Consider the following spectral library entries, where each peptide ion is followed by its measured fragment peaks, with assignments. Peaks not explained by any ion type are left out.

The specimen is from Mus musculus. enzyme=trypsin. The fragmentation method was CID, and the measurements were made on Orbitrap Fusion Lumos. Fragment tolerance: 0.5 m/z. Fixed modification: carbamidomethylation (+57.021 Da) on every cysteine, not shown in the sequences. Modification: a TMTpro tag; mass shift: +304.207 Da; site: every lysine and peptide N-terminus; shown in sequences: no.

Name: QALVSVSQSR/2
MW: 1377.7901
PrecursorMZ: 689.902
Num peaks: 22
405.25 15 a1
433.25 72 b1
460.14 11 y4-NH3
477.25 24 y4
504.29 47 b2
576.24 12 y5
589.33 5 a3
617.33 74 b3
618.30 7 b3 M+1
663.39 65 y6
680.92 66 p-H2O^2+
716.38 57 b4
762.38 50 y7
785.42 15 b5-H2O
803.60 22 b5
875.44 41 y8
902.55 18 b6
946.58 100 y9
971.53 4 b7-H2O
989.64 13 b7
1117.63 8 b8
1204.71 22 b9
Confidence: very strong, 99%